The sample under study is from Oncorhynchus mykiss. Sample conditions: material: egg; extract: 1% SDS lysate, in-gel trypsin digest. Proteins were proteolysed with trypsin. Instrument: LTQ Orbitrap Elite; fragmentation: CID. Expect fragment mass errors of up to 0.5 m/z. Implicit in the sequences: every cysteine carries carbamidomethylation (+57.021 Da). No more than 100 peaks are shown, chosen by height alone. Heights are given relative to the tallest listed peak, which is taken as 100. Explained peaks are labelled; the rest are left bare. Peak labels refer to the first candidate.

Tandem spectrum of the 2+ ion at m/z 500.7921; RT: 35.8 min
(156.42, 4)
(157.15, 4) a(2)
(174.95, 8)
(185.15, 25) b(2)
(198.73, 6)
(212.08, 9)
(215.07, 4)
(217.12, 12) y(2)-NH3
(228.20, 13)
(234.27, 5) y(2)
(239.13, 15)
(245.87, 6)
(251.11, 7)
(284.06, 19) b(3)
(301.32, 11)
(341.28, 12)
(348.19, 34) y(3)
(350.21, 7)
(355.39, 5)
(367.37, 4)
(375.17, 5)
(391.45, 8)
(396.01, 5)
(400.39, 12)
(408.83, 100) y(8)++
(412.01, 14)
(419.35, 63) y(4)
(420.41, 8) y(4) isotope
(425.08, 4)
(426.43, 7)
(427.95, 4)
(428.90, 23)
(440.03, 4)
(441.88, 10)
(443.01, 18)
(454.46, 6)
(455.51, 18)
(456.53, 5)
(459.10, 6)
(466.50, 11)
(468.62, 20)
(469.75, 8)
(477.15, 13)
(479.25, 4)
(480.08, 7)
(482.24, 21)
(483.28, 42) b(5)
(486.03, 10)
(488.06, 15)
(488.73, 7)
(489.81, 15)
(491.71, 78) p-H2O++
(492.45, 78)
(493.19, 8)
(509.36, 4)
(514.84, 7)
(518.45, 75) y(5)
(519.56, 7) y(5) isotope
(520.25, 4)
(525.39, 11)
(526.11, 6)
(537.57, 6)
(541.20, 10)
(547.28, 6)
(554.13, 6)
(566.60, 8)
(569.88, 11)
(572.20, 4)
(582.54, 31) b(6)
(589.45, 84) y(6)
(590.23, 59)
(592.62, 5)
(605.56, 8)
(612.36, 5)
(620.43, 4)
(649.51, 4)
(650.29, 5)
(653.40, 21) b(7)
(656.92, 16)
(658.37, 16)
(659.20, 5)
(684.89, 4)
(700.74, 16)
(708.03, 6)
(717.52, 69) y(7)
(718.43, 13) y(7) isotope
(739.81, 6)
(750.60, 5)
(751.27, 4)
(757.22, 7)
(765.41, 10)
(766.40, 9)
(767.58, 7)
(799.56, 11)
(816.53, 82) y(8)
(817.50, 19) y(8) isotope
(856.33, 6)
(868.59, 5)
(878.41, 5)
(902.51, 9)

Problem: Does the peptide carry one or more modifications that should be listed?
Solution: No, none to report.

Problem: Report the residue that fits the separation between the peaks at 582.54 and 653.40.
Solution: The observed gap, 70.86, agrees with the residue mass of alanine (A), 71.04.

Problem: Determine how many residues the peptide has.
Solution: Residue count: 10.

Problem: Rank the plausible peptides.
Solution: LAVQAVANSK [99%]